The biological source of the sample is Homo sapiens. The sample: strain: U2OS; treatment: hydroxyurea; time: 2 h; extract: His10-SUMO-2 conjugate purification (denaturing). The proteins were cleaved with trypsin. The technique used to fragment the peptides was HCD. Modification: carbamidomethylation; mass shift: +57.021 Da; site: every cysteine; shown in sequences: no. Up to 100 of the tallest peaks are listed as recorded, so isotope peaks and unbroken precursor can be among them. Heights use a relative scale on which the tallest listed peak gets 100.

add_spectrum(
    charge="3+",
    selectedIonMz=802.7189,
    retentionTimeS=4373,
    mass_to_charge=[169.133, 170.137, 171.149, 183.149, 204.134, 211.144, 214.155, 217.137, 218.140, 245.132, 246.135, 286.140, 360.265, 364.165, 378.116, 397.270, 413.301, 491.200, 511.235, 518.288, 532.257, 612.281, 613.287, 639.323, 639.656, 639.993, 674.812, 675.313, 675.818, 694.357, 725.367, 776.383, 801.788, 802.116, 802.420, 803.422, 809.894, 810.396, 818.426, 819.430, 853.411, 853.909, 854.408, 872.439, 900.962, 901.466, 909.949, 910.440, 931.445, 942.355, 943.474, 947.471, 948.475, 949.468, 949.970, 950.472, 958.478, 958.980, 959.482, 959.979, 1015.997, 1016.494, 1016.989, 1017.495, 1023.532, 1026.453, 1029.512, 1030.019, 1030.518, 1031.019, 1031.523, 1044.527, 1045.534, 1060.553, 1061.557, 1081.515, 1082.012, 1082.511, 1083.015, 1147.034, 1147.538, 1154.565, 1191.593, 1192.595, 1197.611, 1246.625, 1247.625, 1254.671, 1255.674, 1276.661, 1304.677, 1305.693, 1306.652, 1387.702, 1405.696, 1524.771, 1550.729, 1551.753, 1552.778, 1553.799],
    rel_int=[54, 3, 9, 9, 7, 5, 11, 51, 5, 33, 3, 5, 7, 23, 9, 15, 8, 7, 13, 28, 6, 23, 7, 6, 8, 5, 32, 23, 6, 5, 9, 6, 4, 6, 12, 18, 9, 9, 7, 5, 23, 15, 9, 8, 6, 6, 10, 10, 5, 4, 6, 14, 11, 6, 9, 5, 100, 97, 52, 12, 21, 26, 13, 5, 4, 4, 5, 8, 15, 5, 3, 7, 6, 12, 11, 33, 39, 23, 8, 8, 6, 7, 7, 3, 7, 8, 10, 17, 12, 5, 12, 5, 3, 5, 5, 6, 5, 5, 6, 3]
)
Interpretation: LMMDPLSGQNRGYAFITFCGK - high
PTMs: only the fixed ones
Chemical formula: C106H164N28O30S3
Theoretical neutral mass: 2405.1330 Da
Precursor error: +0.8 ppm
Explained intensity: 57%
Cleavages seen: 14 of 20
From protein: Heterogeneous nuclear ribonucleoprotein R (HNRNPR, O43390)
Residues: 196-216
Protein's organism: Homo sapiens
Observed mass: 2405.135 Da
What each peak is: 204.134: y2, 364.165: y3, 511.235: y4, 612.281: y5, 725.367: y6, 872.439: y7, 943.474: y8, 809.894: y14(2+), 853.411: y15(2+), 909.949: y16(2+), 958.478: y17(2+), 1015.997: y18(2+), 1081.515: y19(2+), 1147.034: y20(2+), 245.132: b2, 491.200: b4, 949.970: y17-NH3(2+), 217.137: a2, 183.149: internal PL-CO, 211.144: internal PL, 378.116: internal MMD, 218.140: a2 13C, 246.135: b2 13C, 613.287: y5 13C, 810.396: y14(2+) 13C, 853.909: y15(2+) 13C, 854.408: y15(2+) 13C2, 950.472: y17-NH3(2+) 13C, 958.980: y17(2+) 13C, 959.482: y17(2+) 13C2, 959.979: y17(2+) 13C3, 1016.494: y18(2+) 13C, 1016.989: y18(2+) 13C2, 1017.495: y18(2+) 13C3, 1082.012: y19(2+) 13C, 1082.511: y19(2+) 13C2, 1083.015: y19(2+) 13C3, 1147.538: y20(2+) 13C